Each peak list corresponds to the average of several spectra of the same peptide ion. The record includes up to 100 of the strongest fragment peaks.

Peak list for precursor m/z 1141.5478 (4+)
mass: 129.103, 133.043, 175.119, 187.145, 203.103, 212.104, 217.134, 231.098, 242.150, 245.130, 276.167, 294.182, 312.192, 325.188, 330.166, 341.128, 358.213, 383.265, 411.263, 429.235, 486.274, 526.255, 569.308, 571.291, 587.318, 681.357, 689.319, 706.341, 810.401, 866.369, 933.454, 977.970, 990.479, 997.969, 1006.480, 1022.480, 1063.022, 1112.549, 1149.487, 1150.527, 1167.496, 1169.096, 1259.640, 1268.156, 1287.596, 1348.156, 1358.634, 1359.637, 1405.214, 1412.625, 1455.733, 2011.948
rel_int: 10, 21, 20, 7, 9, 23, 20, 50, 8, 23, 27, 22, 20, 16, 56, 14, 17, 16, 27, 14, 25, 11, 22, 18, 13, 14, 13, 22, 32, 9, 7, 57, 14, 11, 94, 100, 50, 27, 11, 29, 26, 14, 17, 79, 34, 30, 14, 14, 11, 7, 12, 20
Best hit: TEVVN(deam)YC(cam)TEAPFIQ(deam)TLC(cam)PTLVLGPGSINQAHQPDEYLETR
Conf.: 0.99
Elemental formula: C200H308N50O68S2
Theoretical neutral mass: 4562.1621 Da
Bonds covered: 17 of 39
Species: Escherichia coli
Stretches of unproven order: T1-E2, N5-L16, P18-T19, P24-Q29, H31-Q32, P33-D34, Y36-E38
Assignments: y8 = 1022.480; y18^2 = 1006.480; y23^2 = 1268.156; y17^2 = 977.970; b3 = 330.166; b2 = 231.098; y19^2 = 1063.022; y10 = 1287.596; y6 = 810.401; y24^2 = 1348.156; y2 = 276.167; y20^2 = 1112.549; internal PTLV = 411.263; internal GPG = 212.104; internal PF = 245.130; internal PTL-H2O = 294.182; Imm-C(cam) = 133.043; y1 = 175.119; internal PTL = 312.192; internal PF-CO = 217.134; y18 = 2011.948; y23-NH3^2 = 1259.640; internal PFI = 358.213; internal LGPG = 325.188; internal LVLG = 383.265; b4 = 429.235; y11+i = 1359.637; y5 = 681.357; y21^2 = 1169.096; y11 = 1358.634; b6-H2O = 689.319; b5-H2O = 526.255; y18-NH3^2 = 997.969

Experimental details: Material from Escherichia coli was analysed. Acquired with HCD fragmentation.